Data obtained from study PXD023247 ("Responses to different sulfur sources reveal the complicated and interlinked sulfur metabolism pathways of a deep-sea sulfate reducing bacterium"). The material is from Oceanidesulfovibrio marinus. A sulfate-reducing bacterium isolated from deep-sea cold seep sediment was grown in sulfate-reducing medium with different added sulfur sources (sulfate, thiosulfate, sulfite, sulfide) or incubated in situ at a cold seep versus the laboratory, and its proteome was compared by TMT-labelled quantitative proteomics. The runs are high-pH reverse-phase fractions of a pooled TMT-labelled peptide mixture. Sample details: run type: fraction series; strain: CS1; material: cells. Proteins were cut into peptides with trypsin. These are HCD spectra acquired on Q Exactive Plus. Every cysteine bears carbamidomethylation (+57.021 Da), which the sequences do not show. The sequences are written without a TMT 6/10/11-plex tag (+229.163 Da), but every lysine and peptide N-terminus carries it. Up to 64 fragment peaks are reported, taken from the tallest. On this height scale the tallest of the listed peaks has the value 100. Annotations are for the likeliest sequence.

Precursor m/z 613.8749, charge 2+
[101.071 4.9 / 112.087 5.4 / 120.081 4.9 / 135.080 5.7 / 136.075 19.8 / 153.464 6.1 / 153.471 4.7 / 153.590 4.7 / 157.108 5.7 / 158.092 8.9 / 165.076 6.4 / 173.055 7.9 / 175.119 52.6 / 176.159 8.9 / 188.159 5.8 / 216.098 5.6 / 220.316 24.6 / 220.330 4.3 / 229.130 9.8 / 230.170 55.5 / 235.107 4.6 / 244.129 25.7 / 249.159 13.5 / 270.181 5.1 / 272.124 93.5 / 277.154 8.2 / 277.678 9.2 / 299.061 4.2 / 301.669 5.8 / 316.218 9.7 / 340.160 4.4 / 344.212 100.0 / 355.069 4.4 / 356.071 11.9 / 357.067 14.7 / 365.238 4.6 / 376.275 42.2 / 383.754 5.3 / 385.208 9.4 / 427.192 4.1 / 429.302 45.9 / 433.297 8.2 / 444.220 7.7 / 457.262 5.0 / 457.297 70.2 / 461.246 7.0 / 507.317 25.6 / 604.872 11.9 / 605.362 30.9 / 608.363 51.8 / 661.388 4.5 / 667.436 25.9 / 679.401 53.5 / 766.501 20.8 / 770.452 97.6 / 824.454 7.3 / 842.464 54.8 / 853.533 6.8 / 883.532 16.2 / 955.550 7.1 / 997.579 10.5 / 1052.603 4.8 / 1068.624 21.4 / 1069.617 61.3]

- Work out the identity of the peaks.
  344.212 [b1]; 770.452 [y7]; 457.297 [b2]; 230.170 [cleaved tag]; 175.119 [y1]; 429.302 [a2]; 605.362 [prec-NH3++]; 667.436 [b4]; 766.501 [b5]; 883.532 [y8]; 604.872 [prec-H2O++]; 229.130 [y2-NH3]; 316.218 [a1]; 158.092 [y1-NH3]; 444.220 [y4-NH3]; 461.246 [y4]; 853.533 [b6]; 157.108 [y1-H2O]; 216.098 [int. SQ]; 112.087 [R-NH3 immonium]; 101.071 [Q immonium]

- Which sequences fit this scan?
  NIPLVSQAR
Estimated confidence: very high, 99%
Could also be: n/a

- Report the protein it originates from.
  Xanthine dehydrogenase family protein molybdopterin-binding subunit (DQK91_14275, A0A6P1ZHZ8), residues 408 to 416; number of other genes with the same peptide: 1.

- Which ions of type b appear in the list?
  b1, b2, b4, b5 and b6.

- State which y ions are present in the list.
  y1, y4, y7 and y8.